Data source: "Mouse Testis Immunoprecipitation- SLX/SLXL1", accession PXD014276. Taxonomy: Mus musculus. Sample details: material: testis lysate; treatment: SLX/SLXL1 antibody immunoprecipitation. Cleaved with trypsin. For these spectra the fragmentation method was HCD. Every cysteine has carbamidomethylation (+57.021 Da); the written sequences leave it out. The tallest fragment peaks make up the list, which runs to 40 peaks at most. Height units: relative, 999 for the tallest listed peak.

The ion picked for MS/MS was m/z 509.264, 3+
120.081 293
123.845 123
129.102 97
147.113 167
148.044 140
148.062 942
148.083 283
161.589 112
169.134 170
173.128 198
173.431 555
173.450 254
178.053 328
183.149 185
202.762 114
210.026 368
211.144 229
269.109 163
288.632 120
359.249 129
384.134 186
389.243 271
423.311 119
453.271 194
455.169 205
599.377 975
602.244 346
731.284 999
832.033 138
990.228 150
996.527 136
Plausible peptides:
1. MHDAFEPVPILEK (confidence 99%)
Calculated mass: 1524.7647 Da | Intensity explained: 50% | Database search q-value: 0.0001 | Order taken from the database: M1-H2, P7-V8, P9-I10, L11-E12
Peaks accounted for: imm. F (120.081) | y1-H2O (129.102) | y1 (147.113) | internal PI-CO (183.149) | internal PI (211.144) | b2 (269.109) | b3 (384.134) | y3 (389.243) | internal PILE (453.271) | b4 (455.169) | y5 (599.377) | b5 (602.244) | b6 (731.284)